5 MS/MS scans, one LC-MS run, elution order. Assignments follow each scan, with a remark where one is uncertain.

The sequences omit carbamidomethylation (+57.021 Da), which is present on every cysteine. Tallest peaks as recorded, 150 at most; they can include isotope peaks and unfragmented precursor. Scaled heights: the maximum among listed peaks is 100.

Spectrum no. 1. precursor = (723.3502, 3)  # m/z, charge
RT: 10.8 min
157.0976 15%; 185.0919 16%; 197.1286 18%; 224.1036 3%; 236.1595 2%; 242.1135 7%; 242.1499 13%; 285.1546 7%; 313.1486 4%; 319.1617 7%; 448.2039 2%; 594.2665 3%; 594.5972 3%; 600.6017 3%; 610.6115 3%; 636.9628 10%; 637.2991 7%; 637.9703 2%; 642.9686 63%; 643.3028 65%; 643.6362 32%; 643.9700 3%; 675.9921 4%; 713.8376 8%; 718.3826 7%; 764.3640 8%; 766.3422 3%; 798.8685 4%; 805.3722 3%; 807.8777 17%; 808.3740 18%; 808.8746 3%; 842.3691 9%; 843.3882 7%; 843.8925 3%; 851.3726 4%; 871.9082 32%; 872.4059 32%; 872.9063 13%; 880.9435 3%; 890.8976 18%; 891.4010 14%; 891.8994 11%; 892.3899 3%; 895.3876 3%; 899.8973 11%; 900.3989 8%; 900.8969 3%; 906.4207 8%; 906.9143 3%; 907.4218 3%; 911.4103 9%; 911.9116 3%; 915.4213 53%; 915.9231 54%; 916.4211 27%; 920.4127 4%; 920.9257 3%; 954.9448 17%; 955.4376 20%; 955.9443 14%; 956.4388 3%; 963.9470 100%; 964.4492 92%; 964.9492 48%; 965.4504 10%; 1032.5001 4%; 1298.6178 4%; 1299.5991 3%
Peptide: AAVPSGASTGAHEANEKRDGDK
Estimated probability: 99%
Could also be: nothing close
Peak labels:
y3	319.1617
y6	718.3826
y9	1032.5001
y11	1298.6178
y13^2	713.8376
y14^2	764.3640
y15^2	807.8777
y16^2	843.3882
y17^2	871.9082
y18^2	915.4213
y19^2	963.9470
y19^3	642.9686
y20^3	675.9921
b3	242.1499
y15-H2O^2	798.8685
y18-H2O^2	906.4207
y19-H2O^2	954.9448
internal-PS-CO	157.0976
internal-PS	185.0919
internal-VP	197.1286
internal-PSG-H2O	224.1036
internal-PSG	242.1135
internal-PSGA	313.1486
y19^3+i	643.3028
y19^3+2i	643.6362
y19^3+3i	643.9700
y15^2+i	808.3740
y15^2+2i	808.8746
y16^2+i	843.8925
y17^2+i	872.4059
y17^2+2i	872.9063
y18-H2O^2+i	906.9143
y18-H2O^2+2i	907.4218
y18^2+i	915.9231
y18^2+2i	916.4211
y19^2+i	964.4492
y19^2+2i	964.9492
y19^2+3i	965.4504

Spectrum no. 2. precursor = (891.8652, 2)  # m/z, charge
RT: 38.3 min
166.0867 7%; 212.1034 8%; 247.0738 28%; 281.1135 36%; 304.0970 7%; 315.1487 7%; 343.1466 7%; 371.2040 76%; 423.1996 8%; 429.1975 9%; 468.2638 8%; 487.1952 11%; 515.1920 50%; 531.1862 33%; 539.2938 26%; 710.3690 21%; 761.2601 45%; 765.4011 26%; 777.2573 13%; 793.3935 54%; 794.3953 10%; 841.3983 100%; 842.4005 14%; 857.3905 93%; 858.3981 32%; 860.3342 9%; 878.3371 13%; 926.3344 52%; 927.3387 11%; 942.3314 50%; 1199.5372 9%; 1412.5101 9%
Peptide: KGGGAPAGGGMPGGM(ox)GDMDF
Estimated probability: 50%
Could also be: KGGGAPAGGGM(ox)PGGMGDMDF 30%; KGGGAPAGGGMPGGMGDM(ox)DF 10%
Too few site-determining ions to place the modification firmly.
Peak labels for the first candidate:
y1	166.0867
y2	281.1135
y9	942.3314
y15	1412.5101
b5	371.2040
b6	468.2638
b7	539.2938
b10	710.3690
b11	841.3983
b15	1199.5372
y9-CH4SO	878.3371
internal-PGG	212.1034
internal-DM	247.0738
internal-GDM	304.0970
internal-GGMP	343.1466
internal-PGGM(ox)GD	531.1862
b11+i	842.4005

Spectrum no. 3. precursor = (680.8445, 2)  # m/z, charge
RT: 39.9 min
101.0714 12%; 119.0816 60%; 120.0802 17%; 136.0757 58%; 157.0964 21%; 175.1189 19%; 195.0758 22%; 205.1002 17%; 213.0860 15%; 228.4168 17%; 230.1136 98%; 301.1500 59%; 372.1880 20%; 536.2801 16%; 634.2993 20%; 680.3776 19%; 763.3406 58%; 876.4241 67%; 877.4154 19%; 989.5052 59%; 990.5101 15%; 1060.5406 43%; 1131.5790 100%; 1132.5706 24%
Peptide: TQAALLEAMQER
Estimated probability: 90%
Could also be: nothing close
Peak labels:
y1	175.1189
y5	634.2993
y6	763.3406
y7	876.4241
y8	989.5052
y9	1060.5406
y10	1131.5790
b2	230.1136
b3	301.1500
b4	372.1880
b2-NH3	213.0860
imm Q	101.0714
y8+i	990.5101

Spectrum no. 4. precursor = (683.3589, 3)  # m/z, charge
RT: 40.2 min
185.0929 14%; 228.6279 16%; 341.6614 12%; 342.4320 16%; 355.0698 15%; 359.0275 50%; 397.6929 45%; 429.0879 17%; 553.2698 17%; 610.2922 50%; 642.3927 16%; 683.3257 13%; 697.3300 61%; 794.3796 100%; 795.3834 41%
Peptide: TKWLIINSPSNPSGGAYSR
Estimated probability: 90%
Could also be: nothing close
Peak labels:
y5	553.2698
y6	610.2922
y7	697.3300
y8	794.3796
y8^2	397.6929
b5	642.3927
internal-SP	185.0929
y8+i	795.3834

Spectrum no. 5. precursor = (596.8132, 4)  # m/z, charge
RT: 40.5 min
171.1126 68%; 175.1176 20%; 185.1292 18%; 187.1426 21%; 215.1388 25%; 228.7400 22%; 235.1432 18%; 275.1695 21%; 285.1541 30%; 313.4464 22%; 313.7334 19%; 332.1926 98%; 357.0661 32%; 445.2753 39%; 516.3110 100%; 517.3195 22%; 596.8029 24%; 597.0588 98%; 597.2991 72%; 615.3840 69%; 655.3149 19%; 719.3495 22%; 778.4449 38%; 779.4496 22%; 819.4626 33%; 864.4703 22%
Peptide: AVNAGKDESAKLYCVYVAIGQK
Estimated probability: 90%
Could also be: nothing close
Peak labels:
y2	275.1695
y3	332.1926
y4	445.2753
y5	516.3110
y6	615.3840
y7	778.4449
b2	171.1126
b3	285.1541
internal-AI	185.1292
y5+i	517.3195
y7+i	779.4496

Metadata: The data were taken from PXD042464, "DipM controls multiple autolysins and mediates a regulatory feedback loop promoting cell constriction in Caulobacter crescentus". The sample was sourced from Caulobacter vibrioides. Formaldehyde-crosslinked cells grown in M2G with xylose were lysed (French press, Triton X-100), anti-FLAG magnetic bead pull-down, on-bead trypsin digestion, C18 cleanup, LC-MS/MS on Q Exactive Plus. The digestion used trypsin. Precursors were fragmented using HCD; instrument: Q Exactive Plus.